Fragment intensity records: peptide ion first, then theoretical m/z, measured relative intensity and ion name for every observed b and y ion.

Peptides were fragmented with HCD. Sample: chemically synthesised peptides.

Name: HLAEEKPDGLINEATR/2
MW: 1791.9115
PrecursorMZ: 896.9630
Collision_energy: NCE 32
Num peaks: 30
175.119 70 y1
251.150 839 b2
276.167 20 y2
322.187 160 b3
347.204 80 y3
451.230 220 b4
476.246 20 y4
543.283 10 y10++
580.273 270 b5
590.289 50 y5
607.330 40 y11++
671.852 10 y12++
703.373 40 y6
708.367 250 b6
736.373 10 y13++
771.892 170 y14++
816.457 10 y7
828.434 120 y15++
873.479 420 y8
920.447 80 b8
988.506 50 y9
1085.559 999 y10
1090.553 20 b10
1203.637 20 b11
1213.654 200 y11
1342.696 120 y12
1446.722 10 b13
1471.739 130 y13
1542.776 330 y14
1655.860 30 y15

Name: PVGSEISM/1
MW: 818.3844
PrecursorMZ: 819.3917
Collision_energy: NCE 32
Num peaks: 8
197.128 310 b2
237.090 80 y2
254.150 280 b3
341.182 320 b4
350.174 50 y3
470.225 999 b5
583.309 330 b6
670.341 110 b7

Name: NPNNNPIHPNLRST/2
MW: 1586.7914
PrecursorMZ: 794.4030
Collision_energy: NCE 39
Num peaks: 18
207.098 10 y2
212.103 360 b2
326.146 180 b3
363.199 60 y3
412.722 60 y7++
440.189 130 b4
476.283 50 y4
517.791 20 y9++
554.232 50 b5
590.326 60 y5
687.378 999 y6
764.369 20 b7
824.437 390 y7
937.521 80 y8
1034.574 470 y9
1148.617 100 y10
1262.660 100 y11
1376.703 40 y12

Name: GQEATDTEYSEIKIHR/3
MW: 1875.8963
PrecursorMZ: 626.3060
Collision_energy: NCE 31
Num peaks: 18
175.119 450 y1
186.087 899 b2
312.178 250 y2
315.130 220 b3
425.262 100 y3
523.293 100 y8++
553.357 250 y4
587.814 80 y9++
638.338 490 y10++
666.441 190 y5
695.852 440 y11++
746.376 869 y12++
781.894 719 y13++
795.484 100 y6
846.415 999 y14++
882.516 420 y7
1045.579 420 y8
1174.621 200 y9

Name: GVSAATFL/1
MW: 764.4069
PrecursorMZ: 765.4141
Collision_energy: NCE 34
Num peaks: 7
157.097 386 b2
244.129 999 b3
279.170 893 y2
315.166 639 b4
386.203 573 b5
487.251 546 b6
634.320 93 b7

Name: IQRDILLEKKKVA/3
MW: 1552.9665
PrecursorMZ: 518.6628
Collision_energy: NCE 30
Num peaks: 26
189.123 182 y2
257.143 91 b4++
287.208 151 y5++
313.685 182 b5++
317.218 121 y3
351.729 91 y6++
370.227 151 b6++
408.271 303 y7++
426.769 61 b7++
445.313 242 y4
464.813 91 y8++
521.355 182 y9++
573.408 212 y5
619.385 182 b10++
626.362 878 b5
656.919 61 y11++
683.432 333 b11++
702.451 424 y6
720.948 121 y12++
732.967 121 b12++
739.446 999 b6
815.535 303 y7
852.530 242 b7
928.619 30 y8
981.573 212 b8
1109.668 61 b9

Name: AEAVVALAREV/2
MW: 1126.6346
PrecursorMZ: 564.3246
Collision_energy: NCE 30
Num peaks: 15
118.086 70 y1
201.087 509 b2
272.124 789 b3
371.193 370 b4
403.230 100 y3
441.264 40 b9++
470.261 70 b5
474.267 300 y4
541.298 60 b6
587.351 290 y5
658.388 839 y6
757.457 999 y7
856.525 220 y8
881.520 30 b9
927.562 290 y9

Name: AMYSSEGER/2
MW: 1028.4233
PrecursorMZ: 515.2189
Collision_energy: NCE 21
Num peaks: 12
175.119 20 y1
203.085 360 b2
361.183 60 y3
366.148 110 b3
414.180 410 y7++
453.180 50 b4
479.700 90 y8++
490.226 50 y4
577.258 190 y5
664.290 470 y6
827.353 999 y7
958.393 10 y8